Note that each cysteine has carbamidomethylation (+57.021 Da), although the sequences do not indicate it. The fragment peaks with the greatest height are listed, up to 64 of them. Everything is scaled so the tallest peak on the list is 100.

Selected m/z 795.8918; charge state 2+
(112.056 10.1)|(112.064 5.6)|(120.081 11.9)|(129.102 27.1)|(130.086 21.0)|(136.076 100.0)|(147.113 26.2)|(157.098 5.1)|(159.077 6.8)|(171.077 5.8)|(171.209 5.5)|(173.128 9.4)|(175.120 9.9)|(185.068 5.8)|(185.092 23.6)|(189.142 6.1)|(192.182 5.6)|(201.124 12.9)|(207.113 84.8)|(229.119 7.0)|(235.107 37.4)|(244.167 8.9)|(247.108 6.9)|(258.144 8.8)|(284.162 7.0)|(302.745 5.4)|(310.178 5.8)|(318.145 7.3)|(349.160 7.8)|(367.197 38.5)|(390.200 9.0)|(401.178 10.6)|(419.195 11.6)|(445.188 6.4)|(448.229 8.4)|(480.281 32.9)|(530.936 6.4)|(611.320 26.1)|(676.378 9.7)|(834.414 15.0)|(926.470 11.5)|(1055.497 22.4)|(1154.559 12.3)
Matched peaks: 147.113 [y1 +K]; 310.178 [y2 +Y]; 367.197 [y3 +G]; 480.281 [y4 +I]; 611.320 [y5 +M]; 926.470 [y8 +TDV]; 1055.497 [y9 +E]; 1154.559 [y10 +V]; 235.107 [b2 +AY]; 129.102 [y1-H2O]; 130.086 [y1-NH3]; 318.145 [b3-H2O]; 419.195 [b4-H2O]; 207.113 [a2]; 173.128 [TV-CO internal]; 201.124 [TV internal]; 229.119 [VE internal]; 136.076 [imm. Y]
Top candidate: AYTTVETDVMIGYK
ID confidence: high
Formula: C71H111N15O24S | Error: +2.7 ppm | Backbone bonds with an ion: 9 of 13 | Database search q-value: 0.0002 | Protein: Glutamate mutase (mutL2, S5ZZA6) | Observed mass: 1589.769 Da | Stretches of unproven order: A1-Y2, T7-V9

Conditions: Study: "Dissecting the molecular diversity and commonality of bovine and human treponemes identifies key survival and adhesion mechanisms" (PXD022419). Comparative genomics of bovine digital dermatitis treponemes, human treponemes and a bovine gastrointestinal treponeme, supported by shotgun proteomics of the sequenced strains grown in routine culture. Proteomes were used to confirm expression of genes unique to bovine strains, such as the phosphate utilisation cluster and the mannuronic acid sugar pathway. Sample conditions: organism: Treponema pedis; material: cell pellet. Proteins were digested with trypsin. Which instrument? Q Exactive.